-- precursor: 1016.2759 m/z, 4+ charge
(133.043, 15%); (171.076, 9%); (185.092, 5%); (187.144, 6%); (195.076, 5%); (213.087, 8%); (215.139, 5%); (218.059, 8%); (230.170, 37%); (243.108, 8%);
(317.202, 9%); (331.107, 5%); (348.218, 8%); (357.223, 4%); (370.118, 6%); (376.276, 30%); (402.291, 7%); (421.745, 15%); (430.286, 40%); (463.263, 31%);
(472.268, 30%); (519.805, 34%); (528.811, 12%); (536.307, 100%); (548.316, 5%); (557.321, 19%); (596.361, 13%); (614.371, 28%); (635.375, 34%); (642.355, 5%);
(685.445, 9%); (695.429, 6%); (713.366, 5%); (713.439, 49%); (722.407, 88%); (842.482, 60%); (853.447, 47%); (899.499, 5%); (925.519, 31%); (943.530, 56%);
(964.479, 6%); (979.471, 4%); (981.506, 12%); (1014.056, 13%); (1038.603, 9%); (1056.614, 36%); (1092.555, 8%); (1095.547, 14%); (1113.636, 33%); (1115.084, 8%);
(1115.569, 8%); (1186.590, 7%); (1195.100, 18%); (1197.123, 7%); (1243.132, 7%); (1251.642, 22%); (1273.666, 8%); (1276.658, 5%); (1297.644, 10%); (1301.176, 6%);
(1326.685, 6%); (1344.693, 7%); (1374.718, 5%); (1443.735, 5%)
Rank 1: [+229.1629]-SLPSVETLGC[+57.0215]TSVIC[+57.0215]SDK[+229.1629]TGTLTTNQMSVC[+57.0215]K[+229.1629] (99%)
Calculated monoisotopic mass: 4061.0762 Da; Precursor error: -0.4 ppm; Share of listed intensity explained: 80%; Cleavages seen: 25 of 30; Species: Mus musculus; Precursor neutral mass: 4061.074 Da; Residues the ladder does not order: P3-S4, S16-D17, T19-T21
Peak assignments:
y2: 536.307
y4: 722.407
b6: 842.482
b7: 943.530
b5: 713.439
y5: 853.447
b2: 430.286
intact tag: 230.170
b8: 1056.614
y3: 635.375
b9: 1113.636
b7-H2O: 925.519
y1: 376.276
b4: 614.371
y18++: 1251.642
y17++: 1195.100
imm(C(cam)): 133.043
y7: 1095.547
y14++: 1014.056
b4-H2O: 596.361
y6: 981.506
y9: 1297.644
a5: 685.445
b1: 317.202
b8-H2O: 1038.603
b10: 1273.666
int GC[+57.0215]: 218.059
int NQ: 243.108
y16++: 1115.084
a2: 402.291
y20++: 1344.693
y17-NH3++: 1186.590
y18-NH3++: 1243.132
b18++: 1197.123
b5-H2O: 695.429
b21++: 1326.685
int TL-CO: 187.144
y6-NH3: 964.479
y19++: 1301.176
b11: 1374.718
int TL: 215.139
int PS: 185.092
b12-H2O: 1443.735

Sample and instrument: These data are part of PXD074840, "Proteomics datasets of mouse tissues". The sample comes from Mus musculus. Conditions of this sample: strain: C57BL/6N; sex: male and female mixed in TMT set. The protease used was trypsin. Setup: Orbitrap Exploris 240, HCD.